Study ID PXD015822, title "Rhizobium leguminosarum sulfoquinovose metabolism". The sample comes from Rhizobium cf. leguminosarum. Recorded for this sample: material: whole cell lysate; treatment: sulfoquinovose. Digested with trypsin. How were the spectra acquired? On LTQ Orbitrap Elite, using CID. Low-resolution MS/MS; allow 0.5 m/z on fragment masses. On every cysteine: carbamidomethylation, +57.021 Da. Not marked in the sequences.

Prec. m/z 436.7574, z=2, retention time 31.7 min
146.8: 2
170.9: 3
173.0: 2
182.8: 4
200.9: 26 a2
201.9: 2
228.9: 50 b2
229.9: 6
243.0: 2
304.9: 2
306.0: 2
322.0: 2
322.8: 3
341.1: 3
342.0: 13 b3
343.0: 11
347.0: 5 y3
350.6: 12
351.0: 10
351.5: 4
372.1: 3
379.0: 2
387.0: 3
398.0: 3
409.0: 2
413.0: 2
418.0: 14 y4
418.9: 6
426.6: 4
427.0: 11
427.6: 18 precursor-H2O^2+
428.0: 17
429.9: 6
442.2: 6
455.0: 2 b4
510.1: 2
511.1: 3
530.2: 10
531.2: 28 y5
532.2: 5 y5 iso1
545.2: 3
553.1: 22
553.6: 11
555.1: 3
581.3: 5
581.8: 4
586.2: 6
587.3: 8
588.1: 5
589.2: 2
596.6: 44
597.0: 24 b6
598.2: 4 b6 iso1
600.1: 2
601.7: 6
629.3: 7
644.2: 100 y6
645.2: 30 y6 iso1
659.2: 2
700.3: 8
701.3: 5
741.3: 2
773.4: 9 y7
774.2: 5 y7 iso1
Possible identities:
* VELIAAEK, probability 99%
Mods: none | Precursor mass error: -1.4 ppm | Share of listed intensity explained: 53% | Bond coverage: 6 of 7 | Observed mass: 871.500 Da